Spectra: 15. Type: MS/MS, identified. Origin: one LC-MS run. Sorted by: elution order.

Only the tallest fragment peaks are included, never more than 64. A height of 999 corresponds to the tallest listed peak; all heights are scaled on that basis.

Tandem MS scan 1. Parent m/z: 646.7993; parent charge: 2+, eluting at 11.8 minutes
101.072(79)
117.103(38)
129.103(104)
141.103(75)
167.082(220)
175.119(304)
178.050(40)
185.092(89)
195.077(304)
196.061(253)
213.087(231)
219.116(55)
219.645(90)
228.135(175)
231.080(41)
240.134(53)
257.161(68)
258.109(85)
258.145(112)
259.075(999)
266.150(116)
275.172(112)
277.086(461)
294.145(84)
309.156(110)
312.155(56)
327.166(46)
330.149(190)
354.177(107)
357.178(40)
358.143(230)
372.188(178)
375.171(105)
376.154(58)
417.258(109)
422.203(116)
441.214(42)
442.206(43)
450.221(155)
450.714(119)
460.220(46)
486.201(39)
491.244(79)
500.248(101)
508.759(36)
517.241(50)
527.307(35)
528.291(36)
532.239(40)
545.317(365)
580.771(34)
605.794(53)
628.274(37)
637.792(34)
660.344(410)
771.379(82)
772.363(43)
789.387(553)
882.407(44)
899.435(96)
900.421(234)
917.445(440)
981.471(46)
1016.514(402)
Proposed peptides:
1) EM[Oxidation]VQEDQK[GG]R (99%)
Bond coverage: 7 of 8
Order taken from the database: E1-M2
Identified fragments:
* 259.075 = b2-H2O+
* 789.387 = y5+
* 277.086 = b2+
* 917.445 = y6+
* 660.344 = y4+
* 1016.514 = y7+
* 545.317 = y3+
* 175.119 = y1+
* 900.421 = y6-NH3+
* 213.087 = b2-CH4SO+
* 358.143 = b3-H2O+
* 228.135 = internal VQ
* 450.221 = y6-H2O++
* 450.714 = y6-NH3++
* 417.258 = y2+
* 375.171 = internal M[Oxidation]VQ
* 500.248 = y7-NH3++
* 899.435 = y6-H2O+
* 258.109 = internal QE
* 771.379 = y5-H2O+
* 101.072 = Imm-Q
* 376.154 = b3+
* 312.155 = b3-CH4SO+
* 772.363 = y5-NH3+
* 357.178 = internal VQE
* 486.201 = b4-H2O+
* 528.291 = y3-NH3+
* 508.759 = y7++
* 527.307 = y3-H2O+
* 637.792 = p-H2O++

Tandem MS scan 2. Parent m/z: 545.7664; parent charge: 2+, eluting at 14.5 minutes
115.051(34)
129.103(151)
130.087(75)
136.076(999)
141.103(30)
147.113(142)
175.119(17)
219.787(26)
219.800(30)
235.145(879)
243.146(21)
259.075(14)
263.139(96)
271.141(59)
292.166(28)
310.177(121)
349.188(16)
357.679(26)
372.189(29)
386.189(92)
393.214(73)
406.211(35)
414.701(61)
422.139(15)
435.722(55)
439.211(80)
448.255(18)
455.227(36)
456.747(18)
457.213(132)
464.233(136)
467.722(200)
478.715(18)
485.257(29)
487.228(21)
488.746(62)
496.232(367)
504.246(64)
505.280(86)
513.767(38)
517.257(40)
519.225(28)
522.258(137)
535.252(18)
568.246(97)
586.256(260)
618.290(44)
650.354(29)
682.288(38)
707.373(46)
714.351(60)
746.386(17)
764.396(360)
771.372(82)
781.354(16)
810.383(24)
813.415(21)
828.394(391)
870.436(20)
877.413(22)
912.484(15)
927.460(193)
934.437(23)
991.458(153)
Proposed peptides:
1) VYK[GG]EM[Oxidation]YK (99%)
Bond coverage: 6 of 6
Order taken from the database: none
Identified fragments:
* 136.076 = Imm-Y
* 235.145 = a2+
* 828.394 = y5+
* 496.232 = y6++
* 764.396 = y5-CH4SO+
* 586.256 = y4+
* 927.460 = y6-CH4SO+
* 991.458 = y6+
* 129.103 = y1-H2O+
* 147.113 = y1+
* 522.258 = y4-CH4SO+
* 464.233 = y6-CH4SO++
* 457.213 = y3+
* 310.177 = y2+
* 568.246 = y4-H2O+
* 263.139 = b2+
* 505.280 = b3+
* 130.087 = y1-NH3+
* 393.214 = y3-CH4SO+
* 414.701 = y5++
* 682.288 = internal YK[GG]EM[Oxidation]
* 513.767 = p-CH4SO++
* 406.211 = internal YK[GG]
* 372.189 = internal K[GG]E
* 519.225 = internal K[GG]EM[Oxidation]
* 292.166 = y2-H2O+
* 810.383 = y5-H2O+
* 487.228 = y6-H2O++
* 535.252 = internal YK[GG]E
* 781.354 = b5+

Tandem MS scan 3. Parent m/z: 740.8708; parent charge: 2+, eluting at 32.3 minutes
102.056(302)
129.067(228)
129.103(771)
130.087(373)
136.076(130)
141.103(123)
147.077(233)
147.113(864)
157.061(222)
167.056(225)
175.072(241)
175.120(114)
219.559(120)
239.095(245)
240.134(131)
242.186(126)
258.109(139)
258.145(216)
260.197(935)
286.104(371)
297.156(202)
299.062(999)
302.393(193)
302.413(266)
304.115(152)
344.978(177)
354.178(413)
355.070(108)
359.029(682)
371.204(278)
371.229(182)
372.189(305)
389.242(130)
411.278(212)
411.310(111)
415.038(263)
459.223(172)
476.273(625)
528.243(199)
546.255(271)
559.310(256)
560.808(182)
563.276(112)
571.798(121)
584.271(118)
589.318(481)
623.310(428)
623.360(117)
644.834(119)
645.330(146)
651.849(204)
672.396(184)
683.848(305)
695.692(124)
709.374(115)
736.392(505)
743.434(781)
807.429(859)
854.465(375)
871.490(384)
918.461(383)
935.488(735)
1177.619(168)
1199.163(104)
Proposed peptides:
1) SSEK[GG]QALM[Oxidation]SELK (99%)
Bond coverage: 10 of 11
Order taken from the database: none
Identified fragments:
* 260.197 = y2+
* 147.113 = y1+
* 807.429 = y7+
* 743.434 = y7-CH4SO+
* 129.103 = y1-H2O+
* 935.488 = y8+
* 476.273 = y4+
* 736.392 = y6+
* 589.318 = y9++
* 623.310 = y5+
* 354.178 = internal EK[GG]-H2O
* 871.490 = y8-CH4SO+
* 918.461 = y8-NH3+
* 130.087 = y1-NH3+
* 286.104 = b3-H2O+
* 372.189 = internal EK[GG]
* 102.056 = Imm-E
* 371.204 = internal K[GG]Q
* 546.255 = b4+
* 559.310 = y5-CH4SO+
* 175.072 = b2+
* 147.077 = a2+
* 157.061 = b2-H2O+
* 528.243 = b4-H2O+
* 672.396 = y6-CH4SO+
* 371.229 = y3-H2O+
* 459.223 = internal SEK[GG]
* 1177.619 = y9+
* 304.115 = b3+
* 645.330 = y10-NH3++
* 389.242 = y3+
* 242.186 = y2-H2O+
* 644.834 = y10-H2O++

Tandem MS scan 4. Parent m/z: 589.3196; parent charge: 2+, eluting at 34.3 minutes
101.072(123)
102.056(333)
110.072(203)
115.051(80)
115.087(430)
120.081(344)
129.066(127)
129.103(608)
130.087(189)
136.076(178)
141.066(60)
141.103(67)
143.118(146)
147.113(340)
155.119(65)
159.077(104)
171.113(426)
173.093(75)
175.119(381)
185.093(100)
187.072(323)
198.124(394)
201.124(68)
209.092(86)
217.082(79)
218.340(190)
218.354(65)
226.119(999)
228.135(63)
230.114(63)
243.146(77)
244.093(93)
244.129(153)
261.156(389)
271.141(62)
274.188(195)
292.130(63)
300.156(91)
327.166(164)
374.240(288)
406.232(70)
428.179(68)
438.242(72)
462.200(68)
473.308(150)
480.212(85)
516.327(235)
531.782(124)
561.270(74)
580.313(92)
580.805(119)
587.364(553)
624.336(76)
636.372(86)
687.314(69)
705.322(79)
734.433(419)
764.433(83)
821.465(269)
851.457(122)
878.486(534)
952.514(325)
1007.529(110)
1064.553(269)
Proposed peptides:
1) LGEGSFAK[GG]VR (99%)
Bond coverage: 9 of 9
Order taken from the database: none
Identified fragments:
* 587.364 = y4+
* 878.486 = y7+
* 171.113 = b2+
* 734.433 = y5+
* 175.119 = y1+
* 120.081 = Imm-F
* 102.056 = Imm-E
* 1064.553 = y9+
* 821.465 = y6+
* 516.327 = y3+
* 274.188 = y2+
* 143.118 = a2+
* 580.805 = p-NH3++
* 1007.529 = y8+
* 244.093 = internal GEG
* 580.313 = p-H2O++
* 300.156 = b3+
* 292.130 = internal GSF

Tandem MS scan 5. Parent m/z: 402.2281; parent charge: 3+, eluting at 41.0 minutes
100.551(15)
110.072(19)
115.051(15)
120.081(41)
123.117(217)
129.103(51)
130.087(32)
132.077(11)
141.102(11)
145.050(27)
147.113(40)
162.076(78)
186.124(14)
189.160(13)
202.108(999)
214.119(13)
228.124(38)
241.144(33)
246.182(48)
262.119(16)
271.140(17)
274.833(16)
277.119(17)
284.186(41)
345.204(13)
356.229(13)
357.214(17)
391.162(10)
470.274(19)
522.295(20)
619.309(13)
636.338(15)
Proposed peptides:
1) LK[GG]NVNFEVK (90%)
Bond coverage: 6 of 8
Order taken from the database: L1-K2, F6-E7
Identified fragments:
* 129.103 = y1-H2O+
* 246.182 = y2+
* 120.081 = Imm-F
* 147.113 = y1+
* 130.087 = y1-NH3+
* 522.295 = y4+
* 470.274 = b3+
* 357.214 = y3-H2O+
* 636.338 = y5+
* 619.309 = y5-NH3+
* 356.229 = b2+

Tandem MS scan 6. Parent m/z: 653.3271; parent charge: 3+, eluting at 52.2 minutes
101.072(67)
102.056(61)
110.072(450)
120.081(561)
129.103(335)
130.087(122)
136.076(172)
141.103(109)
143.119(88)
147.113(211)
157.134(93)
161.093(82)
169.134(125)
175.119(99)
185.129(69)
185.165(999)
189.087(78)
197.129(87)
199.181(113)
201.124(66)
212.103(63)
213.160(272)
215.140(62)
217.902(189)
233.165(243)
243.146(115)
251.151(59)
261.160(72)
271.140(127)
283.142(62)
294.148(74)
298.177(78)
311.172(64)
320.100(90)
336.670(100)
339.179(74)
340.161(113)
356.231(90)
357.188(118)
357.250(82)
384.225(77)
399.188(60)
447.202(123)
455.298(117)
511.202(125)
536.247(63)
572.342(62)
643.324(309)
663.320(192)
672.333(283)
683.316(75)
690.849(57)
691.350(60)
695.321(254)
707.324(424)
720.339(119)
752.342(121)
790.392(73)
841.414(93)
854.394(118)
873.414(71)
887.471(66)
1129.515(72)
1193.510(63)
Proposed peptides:
1) VIK[GG]NPVSDHFPVGC[Carbamidomethyl]M[Oxidation]K (99%)
Bond coverage: 9 of 15
Order taken from the database: V1-I2, P5-V6, S7-H9, P11-V12, G13-C14
Identified fragments:
* 185.165 = a2+
* 120.081 = Imm-F
* 110.072 = Imm-H
* 707.324 = y6+
* 129.103 = y1-H2O+
* 643.324 = y6-CH4SO+
* 213.160 = b2+
* 695.321 = y12++
* 147.113 = y1+
* 663.320 = y12-CH4SO++
* 511.202 = y4+
* 169.134 = internal PV-CO
* 447.202 = y4-CH4SO+
* 130.087 = y1-NH3+
* 752.342 = y13++
* 720.339 = y13-CH4SO++
* 854.394 = y7+
* 357.188 = internal K[GG]N
* 455.298 = b3+
* 841.414 = y14-CH4SO++
* 356.231 = internal IK[GG]
* 197.129 = internal PV
* 683.316 = internal PVSDHF
* 294.148 = y2+
* 790.392 = y7-CH4SO+
* 1129.515 = y10-CH4SO+
* 873.414 = y14++
* 311.172 = internal NPV
* 536.247 = internal PVSDH
* 212.103 = internal NP
* 1193.510 = y10+
* 399.188 = internal PVSD

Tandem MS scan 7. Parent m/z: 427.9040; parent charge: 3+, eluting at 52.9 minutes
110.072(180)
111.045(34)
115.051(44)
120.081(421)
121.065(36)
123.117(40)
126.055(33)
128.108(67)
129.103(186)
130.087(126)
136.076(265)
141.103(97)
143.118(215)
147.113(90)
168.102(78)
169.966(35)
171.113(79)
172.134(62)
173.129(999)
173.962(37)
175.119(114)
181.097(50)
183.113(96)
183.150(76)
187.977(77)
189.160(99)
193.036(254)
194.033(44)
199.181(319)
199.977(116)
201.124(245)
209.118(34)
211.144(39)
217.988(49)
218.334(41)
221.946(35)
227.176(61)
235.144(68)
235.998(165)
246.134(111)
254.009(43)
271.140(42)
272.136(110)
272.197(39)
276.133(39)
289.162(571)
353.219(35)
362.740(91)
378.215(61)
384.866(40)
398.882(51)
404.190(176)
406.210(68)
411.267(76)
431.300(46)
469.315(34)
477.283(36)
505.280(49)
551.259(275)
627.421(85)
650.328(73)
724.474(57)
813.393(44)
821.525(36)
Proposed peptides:
1) LIK[GG]YVFDNR (99%)
Bond coverage: 7 of 8
Order taken from the database: none
Identified fragments:
* 289.162 = y2+
* 120.081 = Imm-F
* 199.181 = a2+
* 551.259 = y4+
* 136.076 = Imm-Y
* 404.190 = y3+
* 175.119 = y1+
* 272.136 = y2-NH3+
* 650.328 = y5+
* 227.176 = b2+
* 505.280 = internal K[GG]YV
* 813.393 = y6+
* 276.133 = y4++
* 469.315 = b3+

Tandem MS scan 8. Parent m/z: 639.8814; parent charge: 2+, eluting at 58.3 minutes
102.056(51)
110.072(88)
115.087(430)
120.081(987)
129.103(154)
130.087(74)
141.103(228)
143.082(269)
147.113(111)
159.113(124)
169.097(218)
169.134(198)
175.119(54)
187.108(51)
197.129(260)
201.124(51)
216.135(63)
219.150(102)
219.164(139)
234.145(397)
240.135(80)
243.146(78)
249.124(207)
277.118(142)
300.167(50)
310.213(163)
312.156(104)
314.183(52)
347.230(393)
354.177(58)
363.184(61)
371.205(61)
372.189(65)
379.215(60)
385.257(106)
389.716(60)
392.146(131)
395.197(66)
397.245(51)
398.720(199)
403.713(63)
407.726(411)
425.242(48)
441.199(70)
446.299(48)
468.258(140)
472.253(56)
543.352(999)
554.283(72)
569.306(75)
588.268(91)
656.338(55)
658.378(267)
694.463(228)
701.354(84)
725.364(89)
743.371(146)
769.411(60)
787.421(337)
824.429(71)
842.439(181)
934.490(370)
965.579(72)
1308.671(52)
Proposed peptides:
1) K[GG]AGVDPLVPLR (90%)
Bond coverage: 5 of 10
Order taken from the database: K1-A2, V4-D5, P6-V8, P9-L10
Identified fragments:
* 694.463 = y6+
* 385.257 = y3+
* 965.579 = y9+
* 371.205 = b3+
* 354.177 = b3-NH3+
* 175.119 = y1+
* 314.183 = b2+

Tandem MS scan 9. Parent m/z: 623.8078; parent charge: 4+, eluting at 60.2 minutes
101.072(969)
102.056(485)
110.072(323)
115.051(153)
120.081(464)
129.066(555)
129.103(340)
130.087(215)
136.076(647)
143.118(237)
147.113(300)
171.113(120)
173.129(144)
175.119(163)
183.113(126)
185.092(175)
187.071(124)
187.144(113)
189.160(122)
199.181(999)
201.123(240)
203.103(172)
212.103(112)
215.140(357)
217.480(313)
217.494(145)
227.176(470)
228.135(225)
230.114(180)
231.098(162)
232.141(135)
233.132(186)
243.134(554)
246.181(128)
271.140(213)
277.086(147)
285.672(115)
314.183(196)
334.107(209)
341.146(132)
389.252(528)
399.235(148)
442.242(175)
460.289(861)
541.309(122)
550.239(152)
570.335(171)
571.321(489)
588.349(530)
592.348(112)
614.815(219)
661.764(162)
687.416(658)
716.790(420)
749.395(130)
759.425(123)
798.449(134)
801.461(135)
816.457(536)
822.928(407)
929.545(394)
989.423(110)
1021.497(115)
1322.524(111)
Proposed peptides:
1) GATELTHEDYM[Oxidation]EGILEVQAK[GG]K (90%)
Bond coverage: 9 of 20
Order taken from the database: G1-A2, E4-I14
Identified fragments:
* 199.181 = internal IL-CO
* 101.072 = a2+
* 460.289 = y3+
* 687.416 = y5+
* 136.076 = Imm-Y
* 129.066 = b2+
* 243.134 = internal EL
* 816.457 = y6+
* 588.349 = y4+
* 389.252 = y2+
* 571.321 = y4-NH3+
* 102.056 = Imm-E
* 227.176 = internal IL
* 716.790 = b13-H2O++
* 929.545 = y7+
* 215.140 = internal LT
* 129.103 = y1-H2O+
* 110.072 = Imm-H
* 147.113 = y1+
* 143.118 = internal GI-CO
* 228.135 = internal VQ
* 130.087 = y1-NH3+
* 334.107 = internal M[Oxidation]EG
* 314.183 = internal AK[GG]
* 230.114 = b3+
* 442.242 = internal QAK[GG]
* 203.103 = internal TE-CO
* 570.335 = y4-H2O+
* 231.098 = internal TE
* 550.239 = b10-H2O++
* 277.086 = internal M[Oxidation]E
* 798.449 = y6-H2O+
* 341.146 = b4-H2O+
* 187.071 = internal EG
* 541.309 = internal VQAK[GG]
* 171.113 = internal GI
* 187.144 = internal LT-CO
* 212.103 = b3-H2O+

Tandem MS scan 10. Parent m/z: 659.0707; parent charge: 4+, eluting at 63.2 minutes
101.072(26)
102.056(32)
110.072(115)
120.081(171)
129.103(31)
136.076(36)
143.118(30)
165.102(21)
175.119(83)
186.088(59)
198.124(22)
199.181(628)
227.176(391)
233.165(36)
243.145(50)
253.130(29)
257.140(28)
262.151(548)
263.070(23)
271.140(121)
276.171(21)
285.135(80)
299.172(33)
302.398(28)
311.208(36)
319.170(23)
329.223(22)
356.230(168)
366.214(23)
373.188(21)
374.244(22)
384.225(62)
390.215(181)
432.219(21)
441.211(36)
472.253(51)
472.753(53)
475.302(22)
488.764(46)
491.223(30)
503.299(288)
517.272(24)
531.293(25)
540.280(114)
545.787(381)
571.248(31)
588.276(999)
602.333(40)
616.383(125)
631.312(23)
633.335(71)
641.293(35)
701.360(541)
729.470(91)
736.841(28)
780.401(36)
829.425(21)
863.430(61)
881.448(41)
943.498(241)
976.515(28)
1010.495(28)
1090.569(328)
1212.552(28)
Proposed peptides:
1) TTTHVPPELGQIM[Oxidation]DSETFEK[GG]SR (99%)
Bond coverage: 14 of 21
Order taken from the database: T1-H4, P7-E8, I12-M13, D14-S15, E19-K20
Identified fragments:
* 262.151 = y2+
* 120.081 = Imm-F
* 110.072 = Imm-H
* 540.280 = b5+
* 175.119 = y1+
* 633.335 = y4+
* 863.430 = b8+
* 488.764 = b9++
* 881.448 = y6+
* 441.211 = b4+
* 780.401 = y5+
* 299.172 = internal LGQ
* 102.056 = Imm-E
* 1212.552 = y9+
* 976.515 = b9+
* 1010.495 = y7+
* 736.841 = y11++
* 101.072 = Imm-Q
* 517.272 = b10++
* 319.170 = b6++
* 432.219 = b8++

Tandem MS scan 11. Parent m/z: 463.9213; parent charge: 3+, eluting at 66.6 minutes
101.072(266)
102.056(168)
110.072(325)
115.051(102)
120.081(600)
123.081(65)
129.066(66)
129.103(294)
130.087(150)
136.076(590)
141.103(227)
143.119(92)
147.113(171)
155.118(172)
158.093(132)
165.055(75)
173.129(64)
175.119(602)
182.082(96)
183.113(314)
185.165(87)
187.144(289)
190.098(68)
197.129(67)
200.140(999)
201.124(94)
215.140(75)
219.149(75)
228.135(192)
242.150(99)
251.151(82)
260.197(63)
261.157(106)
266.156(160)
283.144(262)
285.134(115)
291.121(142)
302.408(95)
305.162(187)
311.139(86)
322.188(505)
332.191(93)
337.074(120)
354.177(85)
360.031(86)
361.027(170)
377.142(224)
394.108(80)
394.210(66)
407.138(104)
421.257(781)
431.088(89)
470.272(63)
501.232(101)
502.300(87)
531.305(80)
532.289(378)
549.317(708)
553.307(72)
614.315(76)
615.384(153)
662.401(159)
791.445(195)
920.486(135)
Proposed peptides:
1) NLK[GG]EELQVFR (99%)
Bond coverage: 8 of 9
Order taken from the database: N1-L2
Identified fragments:
* 200.140 = a2+
* 421.257 = y3+
* 549.317 = y4+
* 175.119 = y1+
* 120.081 = Imm-F
* 322.188 = y2+
* 532.289 = y4-NH3+
* 101.072 = Imm-Q
* 791.445 = y6+
* 228.135 = b2+
* 305.162 = y2-NH3+
* 102.056 = Imm-E
* 662.401 = y5+
* 920.486 = y7+
* 158.093 = y1-NH3+
* 501.232 = internal K[GG]EE
* 242.150 = internal LQ
* 531.305 = y4-H2O+
* 614.315 = internal LK[GG]EE
* 470.272 = b3+

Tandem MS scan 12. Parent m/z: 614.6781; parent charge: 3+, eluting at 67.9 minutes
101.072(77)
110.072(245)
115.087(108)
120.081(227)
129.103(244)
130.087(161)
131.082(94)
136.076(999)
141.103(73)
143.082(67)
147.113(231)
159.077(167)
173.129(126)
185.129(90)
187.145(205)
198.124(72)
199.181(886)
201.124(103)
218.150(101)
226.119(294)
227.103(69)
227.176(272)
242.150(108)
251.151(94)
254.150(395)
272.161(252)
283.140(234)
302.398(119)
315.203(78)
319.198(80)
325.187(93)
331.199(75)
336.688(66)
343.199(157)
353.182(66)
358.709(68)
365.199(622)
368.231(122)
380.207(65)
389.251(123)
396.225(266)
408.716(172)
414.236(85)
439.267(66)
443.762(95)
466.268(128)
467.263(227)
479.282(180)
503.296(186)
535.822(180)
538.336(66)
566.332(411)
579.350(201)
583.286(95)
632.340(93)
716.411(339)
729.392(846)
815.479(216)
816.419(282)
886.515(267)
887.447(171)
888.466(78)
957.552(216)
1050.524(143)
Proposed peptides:
1) LLPQGLAVYASPENK[GG]K (99%)
Bond coverage: 8 of 15
Order taken from the database: P3-V8, Y9-A10
Identified fragments:
* 136.076 = Imm-Y
* 199.181 = a2+
* 729.392 = y5+
* 365.199 = y5++
* 566.332 = internal PQGLAV
* 226.119 = internal PQ
* 816.419 = y6+
* 227.176 = b2+
* 396.225 = internal LPQG
* 129.103 = y1-H2O+
* 283.140 = internal PQG
* 147.113 = y1+
* 467.263 = internal PQGLA
* 503.296 = y3+
* 408.716 = y6++
* 130.087 = y1-NH3+
* 1050.524 = y8+
* 389.251 = y2+
* 242.150 = internal GLA
* 583.286 = internal PENK[GG]
* 632.340 = y4+
* 185.129 = internal LA
* 101.072 = Imm-Q
* 198.124 = internal PQ-CO
* 227.103 = internal PE
Another precursor seems to contribute: ASLAAVHLFTAK [z=2] - b2+ 159.077, y2+ 218.150, b3+ 272.161, y3+ 319.198, b4+ 343.199, b5+ 414.236, y4+ 466.268, y5+ 579.350, y6+ 716.411, y7+ 815.479, y8+ 886.515, y9+ 957.552

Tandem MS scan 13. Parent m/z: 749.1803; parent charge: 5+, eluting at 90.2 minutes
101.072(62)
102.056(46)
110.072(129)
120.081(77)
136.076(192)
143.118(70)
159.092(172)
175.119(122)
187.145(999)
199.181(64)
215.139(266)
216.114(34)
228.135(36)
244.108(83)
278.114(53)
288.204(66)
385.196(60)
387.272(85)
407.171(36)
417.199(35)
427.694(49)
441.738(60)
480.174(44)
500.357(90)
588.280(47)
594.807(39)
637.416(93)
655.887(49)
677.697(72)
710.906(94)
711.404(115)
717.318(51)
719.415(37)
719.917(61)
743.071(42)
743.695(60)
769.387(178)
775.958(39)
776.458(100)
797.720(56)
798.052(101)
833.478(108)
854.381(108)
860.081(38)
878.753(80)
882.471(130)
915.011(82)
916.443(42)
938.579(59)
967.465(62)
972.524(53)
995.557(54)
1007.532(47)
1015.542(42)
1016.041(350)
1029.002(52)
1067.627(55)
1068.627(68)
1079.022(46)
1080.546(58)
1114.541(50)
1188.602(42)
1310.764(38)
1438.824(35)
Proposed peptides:
1) K[GG]VSPNELILGWYATGHDITEHSVLIHEYYSR (90%)
Bond coverage: 13 of 30
Order taken from the database: K1-E6, G10-W11, T14-V23, Y28-S30
Identified fragments:
* 136.076 = Imm-Y
* 769.387 = b6+
* 159.092 = Imm-W
* 882.471 = b7+
* 110.072 = Imm-H
* 175.119 = y1+
* 854.381 = y6+
* 798.052 = y20+++ M+1
* 878.753 = y22+++
* 967.465 = y7+
* 385.196 = b6++
* 441.738 = b7++
* 1080.546 = y8+
* 797.720 = y20+++
* 995.557 = b8+
* 717.318 = y5+
* 1114.541 = y19++
* 427.694 = y6++
* 588.280 = y4+
* 1079.022 = y18++
* 102.056 = Imm-E
* 916.443 = y23+++
* 407.171 = internal GWY

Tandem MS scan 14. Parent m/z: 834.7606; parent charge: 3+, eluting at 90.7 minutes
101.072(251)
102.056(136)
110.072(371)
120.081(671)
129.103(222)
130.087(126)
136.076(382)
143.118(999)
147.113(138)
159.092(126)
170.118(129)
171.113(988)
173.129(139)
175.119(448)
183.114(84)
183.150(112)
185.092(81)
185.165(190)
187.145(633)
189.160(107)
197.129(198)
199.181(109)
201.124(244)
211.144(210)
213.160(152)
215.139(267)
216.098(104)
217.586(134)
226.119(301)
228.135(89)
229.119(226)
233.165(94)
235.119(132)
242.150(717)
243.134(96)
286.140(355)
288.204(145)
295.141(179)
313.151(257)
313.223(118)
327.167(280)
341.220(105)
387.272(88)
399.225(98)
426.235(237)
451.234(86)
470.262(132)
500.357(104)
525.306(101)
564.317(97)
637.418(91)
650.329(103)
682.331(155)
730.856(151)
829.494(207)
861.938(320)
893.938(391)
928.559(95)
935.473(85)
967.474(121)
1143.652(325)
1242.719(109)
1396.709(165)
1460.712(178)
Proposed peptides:
1) AVAVDLFPQTPHC[Carbamidomethyl]EM[Oxidation]LILFER (99%)
Bond coverage: 10 of 20
Order taken from the database: A1-V2, D5-L6, P8-T10, H12-I17, F19-E20
Identified fragments:
* 143.118 = a2+
* 171.113 = b2+
* 242.150 = b3+
* 120.081 = Imm-F
* 175.119 = y1+
* 893.938 = y14++
* 110.072 = Imm-H
* 286.140 = internal AVD
* 861.938 = y14-CH4SO++
* 226.119 = y3++
* 327.167 = internal PQT
* 101.072 = Imm-Q
* 201.124 = internal DL-CO
* 229.119 = internal DL
* 1460.712 = y11+
* 1396.709 = y11-CH4SO+
* 682.331 = y10++
* 730.856 = y11++
* 102.056 = Imm-E
* 235.119 = internal PH
* 967.474 = y15++
* 313.223 = a4+
* 341.220 = b4+
* 650.329 = y10-CH4SO++
* 399.225 = internal AVDL
* 564.317 = y4+
* 451.234 = y3+
* 935.473 = y15-CH4SO++

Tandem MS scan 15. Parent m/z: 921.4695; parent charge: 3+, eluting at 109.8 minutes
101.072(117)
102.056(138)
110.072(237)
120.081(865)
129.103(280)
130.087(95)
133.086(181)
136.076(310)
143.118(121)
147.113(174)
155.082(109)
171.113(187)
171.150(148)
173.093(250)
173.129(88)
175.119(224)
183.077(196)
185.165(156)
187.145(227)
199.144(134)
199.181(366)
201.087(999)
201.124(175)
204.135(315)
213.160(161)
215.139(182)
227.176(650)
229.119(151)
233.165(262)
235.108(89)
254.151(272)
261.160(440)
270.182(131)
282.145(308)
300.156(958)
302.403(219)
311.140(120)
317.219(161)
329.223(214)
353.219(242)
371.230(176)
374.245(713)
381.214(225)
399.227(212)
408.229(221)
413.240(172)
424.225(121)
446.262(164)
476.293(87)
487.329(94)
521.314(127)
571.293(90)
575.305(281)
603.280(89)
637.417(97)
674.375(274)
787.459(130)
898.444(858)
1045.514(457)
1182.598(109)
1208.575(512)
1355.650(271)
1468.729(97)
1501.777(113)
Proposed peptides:
1) EAVVLGSTDFLEDDIEK[GG]IVEELGK (90%)
Bond coverage: 11 of 23
Order taken from the database: E1-A2, L5-E12, D13-K17
Identified fragments:
* 201.087 = b2+
* 300.156 = b3+
* 120.081 = Imm-F
* 1045.514 = y17-NH3++
* 204.135 = y2+
* 282.145 = b3-H2O+
* 575.305 = y5+
* 129.103 = y1-H2O+
* 674.375 = y6+
* 173.093 = a2+
* 381.214 = b4-H2O+
* 399.227 = b4+
* 183.077 = b2-H2O+
* 371.230 = a4+
* 147.113 = y1+
* 446.262 = y4+
* 317.219 = y3+
* 102.056 = a1+
* 270.182 = internal AVV
* 787.459 = y7+
* 1501.777 = y12+
* 1182.598 = y20++
* 130.087 = y1-NH3+
Another precursor seems to contribute: ILFLFYFPAAYYASR [z=2] - y1+ 175.119, b2+ 227.176, b3+ 374.245, b4+ 487.329, y8+ 898.444, y10+ 1208.575, y11+ 1355.650, y12+ 1468.729

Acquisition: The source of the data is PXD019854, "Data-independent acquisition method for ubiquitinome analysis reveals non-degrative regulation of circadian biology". Source species: Homo sapiens. Conditions of this sample: strain: U2OS; material: cells; treatment: MG132 (proteasome inhibitor); dose: 10 µM; time: 4 h; medium: DMEM with 10% fetal bovine serum; extract: diGly (K-ε-GG) antibody enrichment; fraction: pool P2. Proteins were digested with trypsin. Spectra from Q Exactive, fragmentation method HCD.